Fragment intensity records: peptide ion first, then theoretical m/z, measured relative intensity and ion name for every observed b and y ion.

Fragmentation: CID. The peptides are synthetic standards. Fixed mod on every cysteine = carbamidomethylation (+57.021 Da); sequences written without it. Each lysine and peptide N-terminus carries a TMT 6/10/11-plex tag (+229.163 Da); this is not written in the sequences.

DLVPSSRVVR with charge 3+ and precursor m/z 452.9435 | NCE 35
175.12 [26.00] <y1+>
265.18 [3.00] <y4++>
274.19 [4.00] <y2+>
308.70 [8.00] <y5++>
345.20 [54.98] <b1+>
352.21 [1.00] <y6++>
373.26 [16.00] <y3+>
400.74 [36.01] <y7++>
458.28 [60.01] <b2+>
492.79 [39.99] <b7++>
506.82 [68.02] <y9++>
529.36 [12.00] <y4+>
542.32 [29.00] <b8++>
557.35 [100.00] <b3+>
591.86 [54.98] <b9++>
616.39 [2.00] <y5+>
703.42 [2.00] <y6+>
741.43 [6.00] <b5+>
800.47 [9.00] <y7+>
828.47 [1.00] <b6+>

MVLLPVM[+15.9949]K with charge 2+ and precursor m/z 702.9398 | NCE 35
360.22 [2.00] <y4++>
361.21 [17.00] <b1+>
376.28 [10.00] <y1+>
460.28 [26.00] <b2+>
522.84 [2.00] <y7++>
523.31 [4.00] <y2+>
573.36 [50.98] <b3+>
622.38 [3.00] <y3+>
686.45 [100.00] <b4+>
719.43 [62.99] <y4+>
783.50 [2.00] <b5+>
832.52 [18.99] <y5+>
882.57 [10.00] <b6+>
945.60 [17.00] <y6+>
1029.60 [4.00] <b7+>
1044.67 [12.00] <y7+>

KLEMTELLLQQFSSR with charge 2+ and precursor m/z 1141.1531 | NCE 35
349.18 [2.00] <y3+>
489.77 [3.00] <y8++>
496.25 [9.00] <y4+>
546.31 [3.00] <y9++>
587.43 [75.00] <b1+>
624.31 [12.00] <y5+>
652.39 [58.98] <b7++>
661.36 [1.00] <y11++>
700.51 [33.01] <b2+>
708.93 [70.02] <b8++>
726.88 [1.00] <y12++>
752.37 [29.00] <y6+>
765.47 [26.00] <b9++>
791.40 [2.00] <y13++>
829.55 [100.00] <b3+>
847.94 [6.00] <y14++>
865.45 [50.98] <y7+>
893.53 [21.00] <b11++>
960.60 [33.01] <b4+>
967.07 [5.00] <b12++>
978.54 [38.99] <y8+>
1010.58 [16.00] <b13++>
1054.10 [23.00] <b14++>
1061.64 [35.01] <b5+>
1091.62 [79.00] <y9+>
1190.69 [64.01] <b6+>
1220.66 [23.00] <y10+>
1303.77 [62.99] <b7+>
1321.71 [39.99] <y11+>
1416.85 [66.99] <b8+>
1452.75 [70.02] <y12+>
1529.94 [38.99] <b9+>
1581.79 [40.99] <y13+>
1658.00 [27.00] <b10+>
1694.88 [72.02] <y14+>
1786.05 [8.00] <b11+>
1933.12 [5.00] <b12+>

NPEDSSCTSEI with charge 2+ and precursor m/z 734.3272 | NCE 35
261.14 [10.52] <y2+>
344.21 [68.40] <b1+>
348.18 [10.52] <y3+>
449.22 [15.79] <y4+>
570.31 [52.63] <b3+>
609.25 [21.04] <y5+>
685.34 [57.89] <b4+>
696.29 [36.83] <y6+>
772.37 [73.66] <b5+>
783.32 [31.57] <y7+>
859.40 [52.63] <b6+>
898.35 [26.31] <y8+>
1019.43 [57.89] <b7+>
1120.48 [100.00] <b8+>
1124.44 [42.09] <y10+>
1207.51 [52.63] <b9+>
1336.55 [10.52] <b10+>

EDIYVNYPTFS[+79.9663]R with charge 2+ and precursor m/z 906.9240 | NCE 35
342.12 [2.00] <y2+>
359.21 [14.00] <b1+>
474.24 [31.01] <b2+>
489.19 [2.00] <y3+>
532.23 [2.00] <y8++>
587.32 [12.00] <b3+>
590.23 [5.00] <y4+>
613.77 [4.00] <y9++>
670.31 [8.00] <y10++>
687.29 [12.00] <y5+>
727.82 [21.00] <y11++>
750.39 [12.00] <b4+>
849.46 [100.00] <b5+>
850.35 [24.00] <y6+>
963.50 [18.99] <b6+>
964.39 [12.00] <y7+>
1063.46 [4.00] <y8+>
1126.56 [29.00] <b7+>
1223.61 [2.00] <b8+>
1226.52 [6.00] <y9+>
1324.66 [5.00] <b9+>
1339.61 [11.00] <y10+>
1454.64 [10.00] <y11+>
1471.73 [2.00] <b10+>
1638.73 [3.00] <b11+>

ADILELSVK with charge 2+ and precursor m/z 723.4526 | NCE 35
301.21 [13.00] <b1+>
376.28 [45.00] <y1+>
416.23 [100.00] <b2+>
475.34 [21.00] <y2+>
529.32 [40.99] <b3+>
562.38 [52.98] <y3+>
642.40 [45.00] <b4+>
675.46 [66.02] <y4+>
771.45 [75.98] <b5+>
804.50 [52.98] <y5+>
884.53 [46.00] <b6+>
917.59 [54.98] <y6+>
971.56 [29.00] <b7+>
1030.67 [85.99] <y7+>
1070.63 [7.00] <b8+>
1145.70 [22.00] <y8+>

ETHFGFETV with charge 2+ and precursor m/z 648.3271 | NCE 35
219.13 [1.00] <y2+>
359.21 [2.00] <b1+>
372.70 [3.00] <b4++>
401.21 [14.00] <b5++>
460.26 [15.00] <b2+>
474.74 [15.00] <b6++>
539.26 [100.00] <b7++>
589.79 [52.00] <b8++>
597.32 [18.99] <b3+>
699.33 [6.00] <y6+>
744.39 [14.00] <b4+>
801.41 [7.00] <b5+>
937.44 [1.00] <y8+>
948.48 [8.00] <b6+>
1077.52 [3.00] <b7+>

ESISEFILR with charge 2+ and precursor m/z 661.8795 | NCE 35
288.20 [4.00] <y2+>
359.21 [22.00] <b1+>
401.29 [3.00] <y3+>
446.24 [18.99] <b2+>
548.36 [85.99] <y4+>
559.33 [18.99] <b3+>
646.36 [25.00] <b4+>
677.40 [6.00] <y5+>
764.43 [29.00] <y6+>
775.40 [100.00] <b5+>
877.51 [18.99] <y7+>
922.47 [89.99] <b6+>
964.55 [68.02] <y8+>
1035.56 [75.98] <b7+>
1148.64 [41.99] <b8+>

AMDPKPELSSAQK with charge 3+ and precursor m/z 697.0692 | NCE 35
301.21 [2.00] <b1+>
376.28 [1.00] <y1+>
432.25 [2.00] <b2+>
501.30 [5.00] <b5++>
504.33 [1.00] <y2+>
547.27 [47.00] <b3+>
575.37 [1.00] <y3+>
614.34 [7.00] <b7++>
662.40 [2.00] <y4+>
670.89 [3.00] <b8++>
714.40 [1.00] <b9++>
723.44 [1.00] <y9++>
749.44 [4.00] <y5+>
757.92 [1.00] <b10++>
771.97 [100.00] <y10++>
793.44 [2.00] <b11++>
857.47 [1.00] <b12++>
862.52 [3.00] <y6+>
895.00 [1.00] <y12++>
1088.61 [9.00] <y8+>

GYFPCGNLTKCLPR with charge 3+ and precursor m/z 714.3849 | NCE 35
272.17 [7.00] <y2+>
273.15 [1.00] <y4++>
287.19 [6.00] <b1+>
385.26 [4.00] <y3+>
450.26 [24.00] <b2+>
451.78 [6.00] <y5++>
502.30 [8.00] <y6++>
545.29 [100.00] <y4+>
558.84 [12.00] <y7++>
597.32 [62.01] <b3+>
615.86 [5.00] <y8++>
644.37 [12.00] <y9++>
694.38 [20.00] <b4+>
724.39 [4.00] <y10++>
772.92 [75.00] <y11++>
798.93 [24.00] <b10++>
846.45 [37.99] <y12++>
854.41 [9.00] <b5+>
878.95 [29.00] <b11++>
902.54 [8.00] <y5+>
911.43 [7.00] <b6+>
927.98 [21.00] <y13++>
935.49 [43.99] <b12++>
984.02 [24.00] <b13++>
1003.59 [11.00] <y6+>
1025.47 [12.00] <b7+>
1116.68 [3.00] <y7+>
1138.56 [3.00] <b8+>
1230.72 [2.00] <y8+>
1239.60 [2.00] <b9+>
1287.74 [4.00] <y9+>
1544.82 [7.00] <y11+>

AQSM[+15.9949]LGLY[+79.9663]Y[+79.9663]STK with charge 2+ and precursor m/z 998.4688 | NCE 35
301.21 [12.00] <b1+>
376.28 [27.00] <y1+>
429.27 [41.99] <b2+>
477.32 [13.00] <y2+>
516.30 [21.00] <b3+>
564.36 [16.00] <y3+>
663.33 [30.00] <b4+>
740.82 [2.00] <y9++>
776.42 [64.01] <b5+>
784.34 [3.00] <y10++>
807.39 [15.00] <y4+>
833.44 [12.00] <b6+>
848.37 [2.00] <y11++>
946.52 [20.00] <b7+>
1050.41 [15.00] <y5+>
1163.50 [9.00] <y6+>
1189.55 [7.00] <b8+>
1220.52 [100.00] <y7+>
1333.60 [37.01] <y8+>
1432.58 [7.00] <b9+>
1480.64 [10.00] <y9+>
1519.61 [2.00] <b10+>
1567.67 [18.01] <y10+>
1620.66 [3.00] <b11+>

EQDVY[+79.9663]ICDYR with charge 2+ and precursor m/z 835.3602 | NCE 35
338.18 [100.00] <y2+>
359.21 [10.00] <b1+>
453.21 [2.00] <y3+>
487.27 [9.00] <b2+>
602.30 [62.01] <b3+>
613.24 [5.00] <y4+>
701.37 [16.00] <b4+>
726.32 [4.00] <y5+>
944.40 [11.00] <b5+>
969.35 [9.00] <y6+>
1057.48 [13.00] <b6+>
1068.42 [36.01] <y7+>
1183.45 [8.00] <y8+>
1217.51 [5.00] <b7+>
1332.54 [96.00] <b8+>
1495.60 [5.00] <b9+>

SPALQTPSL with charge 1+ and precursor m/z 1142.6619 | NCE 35
485.29 [10.00] <b3+>
598.38 [22.00] <b4+>
726.43 [58.98] <b5+>
826.47 [24.00] <y8+>
827.48 [100.00] <b6+>
924.54 [2.00] <b7+>
1011.57 [14.00] <b8+>